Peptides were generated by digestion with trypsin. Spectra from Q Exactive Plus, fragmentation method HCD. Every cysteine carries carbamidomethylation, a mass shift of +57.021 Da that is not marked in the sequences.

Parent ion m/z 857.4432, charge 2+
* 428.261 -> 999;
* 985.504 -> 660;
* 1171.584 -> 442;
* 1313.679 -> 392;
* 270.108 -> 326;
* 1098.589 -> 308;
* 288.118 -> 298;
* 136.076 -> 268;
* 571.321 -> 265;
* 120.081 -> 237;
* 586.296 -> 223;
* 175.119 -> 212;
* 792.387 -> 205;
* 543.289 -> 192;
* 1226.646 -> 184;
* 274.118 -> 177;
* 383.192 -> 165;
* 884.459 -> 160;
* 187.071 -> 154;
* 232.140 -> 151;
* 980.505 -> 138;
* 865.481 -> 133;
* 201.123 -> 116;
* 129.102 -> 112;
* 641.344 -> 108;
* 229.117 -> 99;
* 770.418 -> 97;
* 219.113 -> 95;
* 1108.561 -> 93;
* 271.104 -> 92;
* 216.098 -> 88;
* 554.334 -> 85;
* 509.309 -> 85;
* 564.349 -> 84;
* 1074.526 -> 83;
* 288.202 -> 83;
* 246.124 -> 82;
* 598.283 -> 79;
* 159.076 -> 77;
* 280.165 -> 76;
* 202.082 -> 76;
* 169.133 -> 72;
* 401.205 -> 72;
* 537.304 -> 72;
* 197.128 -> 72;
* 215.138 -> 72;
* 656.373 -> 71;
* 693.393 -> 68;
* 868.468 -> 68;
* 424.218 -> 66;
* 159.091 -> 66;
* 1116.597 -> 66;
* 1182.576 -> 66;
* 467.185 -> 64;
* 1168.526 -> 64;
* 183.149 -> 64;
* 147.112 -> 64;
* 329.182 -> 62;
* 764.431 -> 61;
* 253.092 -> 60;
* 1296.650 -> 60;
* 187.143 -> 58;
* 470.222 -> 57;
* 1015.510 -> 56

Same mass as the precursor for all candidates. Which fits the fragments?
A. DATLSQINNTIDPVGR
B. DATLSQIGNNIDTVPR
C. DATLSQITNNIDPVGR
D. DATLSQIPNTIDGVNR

Candidate C: DATLSQITNNIDPVGR. b and y ions with a match: 13 for A, 8 for B, 15 for C and 8 for D.

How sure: confident
Annotated peaks: 175.12 [y1]; 232.14 [y2]; 428.26 [y4]; 543.29 [y5]; 656.37 [y6]; 770.42 [y7]; 884.46 [y8]; 985.50 [y9]; 1098.59 [y10]; 1226.65 [y11]; 1313.68 [y12]; 187.07 [b2]; 288.12 [b3]; 401.21 [b4]; 1171.58 [b11]; 1296.65 [y12-NH3]; 270.11 [b3-H2O]; 383.19 [b4-H2O]; 470.22 [b5-H2O]; 598.28 [b6-H2O]; 159.08 [a2]; 169.13 [internal-PV-CO]; 187.14 [internal-TL-CO]; 197.13 [internal-PV]; 201.12 [internal-LS]; 215.14 [internal-TL]; 216.10 [internal-SQ]; 229.12 [internal-ID]; 329.18 [internal-LSQ]